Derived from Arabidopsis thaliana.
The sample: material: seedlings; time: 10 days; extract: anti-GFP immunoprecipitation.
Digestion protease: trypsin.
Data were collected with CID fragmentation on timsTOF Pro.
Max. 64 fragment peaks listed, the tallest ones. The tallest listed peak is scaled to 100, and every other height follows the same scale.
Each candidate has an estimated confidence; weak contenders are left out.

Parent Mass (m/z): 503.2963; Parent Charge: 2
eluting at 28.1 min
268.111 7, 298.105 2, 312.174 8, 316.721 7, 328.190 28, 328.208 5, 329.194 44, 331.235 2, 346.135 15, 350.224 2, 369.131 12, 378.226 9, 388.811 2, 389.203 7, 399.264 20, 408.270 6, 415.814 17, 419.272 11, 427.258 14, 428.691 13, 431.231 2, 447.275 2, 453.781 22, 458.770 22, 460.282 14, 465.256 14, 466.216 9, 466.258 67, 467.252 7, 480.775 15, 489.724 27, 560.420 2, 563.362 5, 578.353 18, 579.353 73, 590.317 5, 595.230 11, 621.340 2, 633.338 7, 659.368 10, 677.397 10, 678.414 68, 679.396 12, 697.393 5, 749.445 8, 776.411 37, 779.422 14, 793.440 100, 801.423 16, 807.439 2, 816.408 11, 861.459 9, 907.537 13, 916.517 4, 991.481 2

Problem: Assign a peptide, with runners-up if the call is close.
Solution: VIDVLHPGR, high, 99%

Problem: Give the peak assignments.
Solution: y3-NH3 at 312.174; b3 at 328.190; y3 at 329.194; internal-VLH at 350.224; a4 at 399.264; b4 at 427.258; internal-VLHP at 447.275; y4 at 466.258; y5 at 579.353; b6 at 677.397; y6 at 678.414; y7-NH3 at 776.411; y7 at 793.440

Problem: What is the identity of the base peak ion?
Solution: The ion observed at m/z 793.440 is y7. It represents the last 7 residues (DVLHPGR), charge 1+.

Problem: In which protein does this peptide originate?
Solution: Small ribosomal subunit protein eS24z (RPS24A, Q9SS17), residues 25 to 33 (not unique: other genes encoding it, 3).